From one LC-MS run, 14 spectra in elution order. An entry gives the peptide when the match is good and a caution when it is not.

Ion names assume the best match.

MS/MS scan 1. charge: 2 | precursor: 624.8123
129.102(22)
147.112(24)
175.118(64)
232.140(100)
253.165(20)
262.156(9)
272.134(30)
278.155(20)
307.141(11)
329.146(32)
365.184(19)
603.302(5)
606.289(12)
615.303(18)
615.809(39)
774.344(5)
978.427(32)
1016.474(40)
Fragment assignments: y1 175.118; y2 232.140; y5 603.302; y8 978.427; b6 774.344; b8 1016.474; b2-NH3 253.165; parent-H2O++ 615.303; parent-H2O++ isotope 615.809
Putative peptide: IRNTC(cam)EIEGR with an M+1 precursor, probability 99%
Modified residues: carbamidomethylation on C5 | Cleavages seen: 5 of 9 | Observed mass: 1247.610 Da (M+1 peak) | Order not fixed by the main ion series: I1-R2, N3-C5, I7-E8

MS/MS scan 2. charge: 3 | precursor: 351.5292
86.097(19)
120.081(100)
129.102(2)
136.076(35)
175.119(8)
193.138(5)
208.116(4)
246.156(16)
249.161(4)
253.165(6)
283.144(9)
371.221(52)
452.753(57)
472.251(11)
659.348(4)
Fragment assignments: y1 175.119; y2 246.156; y4 472.251; y6++ 371.221; y7++ 452.753; a2 283.144; Imm-L/I 86.097; Imm-F 120.081; Imm-Y 136.076
Putative peptide: FYLRPEAR with an M+1 precursor, probability 99%
Modified residues: none | Cleavages seen: 5 of 7 | Observed mass: 1051.566 Da (M+1 peak) | Order not fixed by the main ion series: L3-R4, P5-E6

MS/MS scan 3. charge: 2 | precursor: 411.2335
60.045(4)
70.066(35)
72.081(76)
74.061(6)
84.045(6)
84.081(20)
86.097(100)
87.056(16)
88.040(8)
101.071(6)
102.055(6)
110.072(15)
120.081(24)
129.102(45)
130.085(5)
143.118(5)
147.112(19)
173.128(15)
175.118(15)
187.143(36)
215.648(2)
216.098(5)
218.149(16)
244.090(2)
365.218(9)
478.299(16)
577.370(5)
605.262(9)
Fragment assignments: y1 147.112; y2 218.149; y3 365.218; y4 478.299; y5 577.370; b2 244.090; y1-H2O 129.102; y1-NH3 130.085; a1 87.056; a2 216.098; Imm-V 72.081; Imm-E-H2O 84.045; Imm-K-NH3 84.081; Imm-L/I 86.097; Imm-E 102.055; Imm-F 120.081
Putative peptide: NEVLFAK with an M+1 precursor, probability 99%
Modified residues: none | Cleavages seen: 5 of 6 | Observed mass: 820.452 Da (M+1 peak) | Order not fixed by the main ion series: N1-E2

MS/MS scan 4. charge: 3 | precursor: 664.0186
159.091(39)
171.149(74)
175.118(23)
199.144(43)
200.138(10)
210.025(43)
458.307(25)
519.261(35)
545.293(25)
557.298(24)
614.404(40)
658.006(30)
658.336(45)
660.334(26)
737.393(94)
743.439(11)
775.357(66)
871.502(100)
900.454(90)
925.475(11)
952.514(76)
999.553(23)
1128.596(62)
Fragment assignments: y1 175.118; y6 737.393; y7 900.454; y8++ 519.261; b5 557.298; b9 952.514; b10++ 545.293; parent-NH3+++ 658.006; parent-NH3+++ isotope 658.336
Putative peptide: RLDATPLGQHYYQSALR with an M+1 precursor, probability 90%
Modified residues: none | Cleavages seen: 5 of 16 | Observed mass: 1989.034 Da (M+1 peak) | Order not fixed by the main ion series: R1-T5, P6-Q9, Y12-L16

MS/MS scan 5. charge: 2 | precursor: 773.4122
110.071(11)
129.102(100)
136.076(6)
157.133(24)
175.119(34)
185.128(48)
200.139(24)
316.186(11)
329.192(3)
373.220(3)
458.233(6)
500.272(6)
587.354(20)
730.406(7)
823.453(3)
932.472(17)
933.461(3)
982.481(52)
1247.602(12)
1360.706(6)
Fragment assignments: y3 316.186; y8 730.406; y10 932.472; y13 1247.602; y14 1360.706; b2 185.128; b5 500.272; y10-NH3++ 458.233; a2 157.133
Putative peptide: IALSDLSDGTGAKPSL with an M+1 precursor, probability 90%
Modified residues: none | Cleavages seen: 6 of 15 | Observed mass: 1544.810 Da (M+1 peak) | Order not fixed by the main ion series: I1-A2, S4-D5, S7-D8, G9-K13, P14-L16

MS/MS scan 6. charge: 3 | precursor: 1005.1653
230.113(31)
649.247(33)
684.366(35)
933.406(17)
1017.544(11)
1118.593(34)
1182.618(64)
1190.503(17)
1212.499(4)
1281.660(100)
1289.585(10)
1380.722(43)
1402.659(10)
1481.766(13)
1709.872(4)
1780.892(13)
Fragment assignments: y6 649.247; y9 933.406; y11 1190.503; y12 1289.585; y13 1402.659; b6 684.366; b22++ 1182.618
Putative peptide: LRDEGIPLSSPQSMVLVQEGARPADESM with an M+1 precursor, probability 90%
Modified residues: none | Cleavages seen: 6 of 27 | Observed mass: 3012.474 Da (M+1 peak) | Order not fixed by the main ion series: L1-I6, P7-V15, Q18-E19, G20-R22, P23-M28

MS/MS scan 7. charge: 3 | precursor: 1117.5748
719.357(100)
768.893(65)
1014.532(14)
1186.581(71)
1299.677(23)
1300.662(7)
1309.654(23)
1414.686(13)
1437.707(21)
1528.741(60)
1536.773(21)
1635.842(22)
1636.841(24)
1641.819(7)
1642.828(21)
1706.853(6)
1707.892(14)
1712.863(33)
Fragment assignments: y9 1014.532; y11 1186.581; y12 1299.677; y13 1414.686; y14 1528.741; y15 1641.819; y16 1712.863; b11 1309.654; b12 1437.707; b12++ 719.357; b13 1536.773; b13++ 768.893; b14 1635.842; b15 1706.853; b14 isotope 1636.841; y15 isotope 1642.828
Putative peptide: ALYTQGYRQDLQVVAINDLGDSTMNAHLLK with an M+3 precursor, probability 90%
Modified residues: none | Cleavages seen: 10 of 29 | Observed mass: 3349.703 Da (M+3 peak) | Order not fixed by the main ion series: A1-L11, G20-D21, S22-K30

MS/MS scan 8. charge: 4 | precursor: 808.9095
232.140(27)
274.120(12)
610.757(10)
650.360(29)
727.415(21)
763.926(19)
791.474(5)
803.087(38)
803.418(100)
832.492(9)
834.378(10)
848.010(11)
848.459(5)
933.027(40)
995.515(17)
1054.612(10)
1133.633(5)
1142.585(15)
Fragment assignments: y12++ 650.360; y14++ 763.926; y17++ 933.027; y22+++ 803.418; b2 274.120; b11++ 610.757
Putative peptide: SWVEHANGHSDFPLQNLPLGIFSRPGEAR with an M+1 precursor, probability 60%
Observed mass: 3231.609 Da (M+1 peak)

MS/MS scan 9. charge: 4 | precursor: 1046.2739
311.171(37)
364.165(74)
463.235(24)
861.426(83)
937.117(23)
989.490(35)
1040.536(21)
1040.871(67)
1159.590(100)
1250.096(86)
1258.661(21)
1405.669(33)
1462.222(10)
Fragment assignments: y3 364.165; y4 463.235; y8 861.426; y9 989.490; y11 1159.590; y12 1258.661; b22++ 1250.096; b25++ 1405.669; b26++ 1462.222; PNV internal 311.171
Putative peptide: SFYEDPSRPYGVNNKVFPNVGMPN(deam)VLVGLQGNQVVGC(cam)K with an M+1 precursor, probability 25%; else SFYEDPSRPYGVNNKVFPNVGMPNVLVGLQGNQVVGC(cam)K with an M+2 precursor, probability 20%; else SFYEDPSRPYGVNNKVFPN(deam)VGMPNVLVGLQGNQVVGC(cam)K with an M+1 precursor, probability 5%; else SFYEDPSRPYGVN(deam)NKVFPNVGMPNVLVGLQGNQVVGC(cam)K with an M+1 precursor, probability 5%
Observed mass: 4181.066 Da (M+1 peak)

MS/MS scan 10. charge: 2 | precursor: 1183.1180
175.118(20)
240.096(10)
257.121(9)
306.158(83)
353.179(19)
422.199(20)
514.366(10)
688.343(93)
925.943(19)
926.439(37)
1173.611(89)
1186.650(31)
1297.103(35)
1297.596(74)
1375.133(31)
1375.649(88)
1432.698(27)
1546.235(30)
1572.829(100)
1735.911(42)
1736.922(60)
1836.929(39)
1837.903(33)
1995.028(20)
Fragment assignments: y1 175.118; y4 514.366; y10 1186.650; y14 1572.829; y15 1735.911; y16 1836.929; y18 1995.028; b2 257.121; b2-NH3 240.096; b3-NH3 353.179; parent-H2O++ 1173.611; y15 isotope 1736.922
Putative peptide: QQLSATYGDTIESLDIDLLLR with an M+1 precursor, probability 90%
Modified residues: none | Cleavages seen: 8 of 20 | Observed mass: 2364.221 Da (M+1 peak) | Order not fixed by the main ion series: S4-A5, G8-I11, E12-D17

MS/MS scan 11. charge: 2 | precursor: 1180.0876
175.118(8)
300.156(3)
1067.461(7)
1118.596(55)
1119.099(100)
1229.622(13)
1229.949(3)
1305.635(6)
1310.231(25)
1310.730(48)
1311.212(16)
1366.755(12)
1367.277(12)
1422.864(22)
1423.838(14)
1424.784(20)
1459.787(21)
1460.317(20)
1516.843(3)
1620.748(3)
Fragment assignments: y1 175.118; b3 300.156; b12 1229.622
Putative peptide: IGELAKATDC(cam)AVETIRYYER with an M+1 precursor, probability 60%
Observed mass: 2358.161 Da (M+1 peak)

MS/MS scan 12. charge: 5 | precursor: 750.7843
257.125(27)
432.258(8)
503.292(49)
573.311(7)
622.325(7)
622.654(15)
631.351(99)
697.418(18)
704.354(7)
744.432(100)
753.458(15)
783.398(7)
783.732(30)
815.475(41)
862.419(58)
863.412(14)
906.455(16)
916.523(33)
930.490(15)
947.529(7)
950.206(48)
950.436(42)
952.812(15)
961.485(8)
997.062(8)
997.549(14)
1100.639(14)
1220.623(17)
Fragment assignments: y5 573.311; y6 704.354; y8 862.419; y9 961.485; b20+++ 783.398; b23+++ 906.455; b20+++ isotope 783.732
Putative peptide: IFDTTLHTLMEVREHLDPQALQQAVSAMAQAQR with an M+1 precursor, probability 60%
Observed mass: 3748.885 Da (M+1 peak)

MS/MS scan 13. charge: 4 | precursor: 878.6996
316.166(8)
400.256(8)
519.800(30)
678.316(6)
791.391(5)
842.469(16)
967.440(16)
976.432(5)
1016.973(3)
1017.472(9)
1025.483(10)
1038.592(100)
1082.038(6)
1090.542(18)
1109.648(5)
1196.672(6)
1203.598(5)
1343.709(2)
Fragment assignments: y4 400.256; y8 842.469; y10 1038.592; y10++ 519.800; y11 1109.648; y12 1196.672; y13 1343.709; b20-NH3++ 1025.483
Putative peptide: QGGDLGSFGPGQM(ox)VKEFDTVVFSAPVNTVQGPVK with an M+3 precursor, probability 55%
Observed mass: 3510.769 Da (M+3 peak)

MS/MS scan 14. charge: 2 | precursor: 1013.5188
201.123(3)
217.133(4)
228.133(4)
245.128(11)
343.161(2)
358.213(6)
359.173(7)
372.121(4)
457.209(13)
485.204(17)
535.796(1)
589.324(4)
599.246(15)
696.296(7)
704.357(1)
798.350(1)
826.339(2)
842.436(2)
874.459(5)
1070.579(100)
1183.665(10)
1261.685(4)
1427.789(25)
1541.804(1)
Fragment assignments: y5 589.324; y6 704.357; y8 874.459; y10 1070.579; y10++ 535.796; y11 1183.665; y13 1427.789; y14 1541.804; b3 372.121; b4 485.204; b5 599.246; b6 696.296; b7-NH3 826.339; a4 457.209; PF-CO internal 217.133; IN internal 228.133; PF internal 245.128; DIN internal 343.161; PFL internal 358.213; NPF internal 359.173
Putative peptide: C(pyrocam)LDINPFLPVGIDLTEAR, probability 70%
Observed mass: 2025.023 Da

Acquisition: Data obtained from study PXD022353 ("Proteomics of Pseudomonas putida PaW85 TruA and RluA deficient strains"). The specimen is from Pseudomonas putida KT2440. Experimental condition: strain: PaW85 (KT2440 isogenic); material: whole cells; genotype: truA deletion; medium: M9 glucose + casamino acids; time: mid-log phase. Enzyme used for proteolysis: trypsin. Spectra from LTQ Orbitrap XL.